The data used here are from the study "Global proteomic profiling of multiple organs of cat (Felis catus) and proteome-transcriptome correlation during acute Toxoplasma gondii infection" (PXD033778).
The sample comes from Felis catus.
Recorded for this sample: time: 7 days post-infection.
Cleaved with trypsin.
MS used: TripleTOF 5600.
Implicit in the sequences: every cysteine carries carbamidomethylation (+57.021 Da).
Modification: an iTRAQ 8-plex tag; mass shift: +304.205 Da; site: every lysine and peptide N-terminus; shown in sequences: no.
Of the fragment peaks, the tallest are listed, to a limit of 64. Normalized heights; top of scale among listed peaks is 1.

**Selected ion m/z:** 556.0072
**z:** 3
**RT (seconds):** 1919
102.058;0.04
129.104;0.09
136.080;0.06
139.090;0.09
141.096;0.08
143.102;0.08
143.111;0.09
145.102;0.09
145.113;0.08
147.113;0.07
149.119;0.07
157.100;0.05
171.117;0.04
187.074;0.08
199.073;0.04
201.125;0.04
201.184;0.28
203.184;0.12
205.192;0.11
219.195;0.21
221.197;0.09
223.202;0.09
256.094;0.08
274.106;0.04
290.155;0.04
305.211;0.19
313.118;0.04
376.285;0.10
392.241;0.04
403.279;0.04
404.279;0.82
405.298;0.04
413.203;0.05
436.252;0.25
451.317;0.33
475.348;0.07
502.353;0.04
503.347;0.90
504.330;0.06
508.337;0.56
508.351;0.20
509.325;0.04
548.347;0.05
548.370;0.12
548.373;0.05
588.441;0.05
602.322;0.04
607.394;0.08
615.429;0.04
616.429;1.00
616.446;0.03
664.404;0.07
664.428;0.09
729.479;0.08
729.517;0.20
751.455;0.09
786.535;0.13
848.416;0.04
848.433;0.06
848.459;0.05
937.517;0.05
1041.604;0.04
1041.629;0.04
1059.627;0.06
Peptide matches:
1) VVLIGESGVGK (prob. 90%)
Mods: only the fixed ones
Chemical formula: C61[13C]14H132N18[15N]2O21
Calculated mass: 1665.0286 Da
Error: -17.3 ppm
Share of listed intensity explained: 56%
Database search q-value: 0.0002
Protein: RAB25, member RAS oncogene family (RAB25, A0ABI7WPP7)
Position in protein: 15-25
Protein's organism: Felis catus
Measured neutral mass: 1665.000 Da
Residues the ladder does not order: none
Fragment ions: 305.211 -> intact tag, 376.285 -> a1, 404.279 -> b1, 451.317 -> y1, 475.348 -> a2, 503.347 -> b2, 508.337 -> y2, 588.441 -> a3, 616.429 -> b3, 664.428 -> y4, 729.517 -> b4, 751.455 -> y5, 786.535 -> b5, 937.517 -> y7, 1041.629 -> b8-H2O, 1059.627 -> b8